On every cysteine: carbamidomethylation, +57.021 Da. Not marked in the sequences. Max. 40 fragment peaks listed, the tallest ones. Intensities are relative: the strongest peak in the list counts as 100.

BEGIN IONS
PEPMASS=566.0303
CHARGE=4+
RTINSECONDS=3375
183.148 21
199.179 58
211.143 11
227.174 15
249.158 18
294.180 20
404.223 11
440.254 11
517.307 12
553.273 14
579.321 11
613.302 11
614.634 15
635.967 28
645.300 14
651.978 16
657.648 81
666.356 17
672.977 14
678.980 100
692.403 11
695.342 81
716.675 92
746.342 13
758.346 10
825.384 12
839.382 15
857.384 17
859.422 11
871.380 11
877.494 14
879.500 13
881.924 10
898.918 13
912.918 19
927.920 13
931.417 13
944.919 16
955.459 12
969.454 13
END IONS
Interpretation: ILESFRPEERFPM[+15.9949]MSTFK, probability 80%; else ILESFRPEERFPMM[+15.9949]STFK, probability 10%
Precursor neutral mass: 2260.092 Da
Interpreted peaks (first sequence):
- a2, 199.179
- b2, 227.174
- y2, 294.180
- y5, 613.302
- y15+++, 635.967
- y10++, 645.300
- y16+++, 678.980
- y17+++, 716.675
- y12++, 758.346
- y7, 857.384

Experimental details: Proteins were subjected to digestion with trypsin. Setup: Orbitrap Fusion Lumos, HCD.